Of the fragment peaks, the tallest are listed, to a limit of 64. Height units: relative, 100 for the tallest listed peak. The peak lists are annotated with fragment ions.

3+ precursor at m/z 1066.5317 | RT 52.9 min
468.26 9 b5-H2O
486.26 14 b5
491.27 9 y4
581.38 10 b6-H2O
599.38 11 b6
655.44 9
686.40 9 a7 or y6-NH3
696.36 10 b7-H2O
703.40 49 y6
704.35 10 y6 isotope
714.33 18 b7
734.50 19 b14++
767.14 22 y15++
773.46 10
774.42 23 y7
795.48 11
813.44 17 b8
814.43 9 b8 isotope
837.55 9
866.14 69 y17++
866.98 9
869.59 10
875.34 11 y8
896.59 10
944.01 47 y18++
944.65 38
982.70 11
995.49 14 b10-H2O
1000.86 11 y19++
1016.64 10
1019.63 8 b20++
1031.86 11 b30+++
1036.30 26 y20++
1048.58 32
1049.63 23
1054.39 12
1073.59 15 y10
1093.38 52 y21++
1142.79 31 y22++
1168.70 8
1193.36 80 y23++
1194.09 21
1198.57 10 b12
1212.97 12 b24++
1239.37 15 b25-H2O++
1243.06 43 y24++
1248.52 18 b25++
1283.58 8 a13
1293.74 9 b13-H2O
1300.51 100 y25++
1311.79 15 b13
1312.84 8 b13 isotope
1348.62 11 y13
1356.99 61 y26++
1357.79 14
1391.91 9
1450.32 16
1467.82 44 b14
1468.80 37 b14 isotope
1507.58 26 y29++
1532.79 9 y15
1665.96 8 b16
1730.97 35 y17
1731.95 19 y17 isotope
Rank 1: LADGELDVTVNALRPTPSSTSPTTAPDKEQS
ID confidence: firm, 99%
Close rivals: none in contention
PTMs: none
Calculated monoisotopic mass: 3196.5735 Da
Precursor error: -0.1 ppm
Explained intensity: 81%
Observed mass: 3196.573 Da
Residues whose order the peaks leave open: L1-A2, D3-E5, P15-T16, P17-S18, S19-T20, P22-T23, P26-D27, K28-Q30

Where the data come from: Sample organism: Cutibacterium granulosum DSM 20700. Peptides were produced with trypsin as the protease. Mass spectrometer: Orbitrap Fusion Lumos. Fragmentation method: CID. MS2 resolution: low (0.5 m/z tolerance).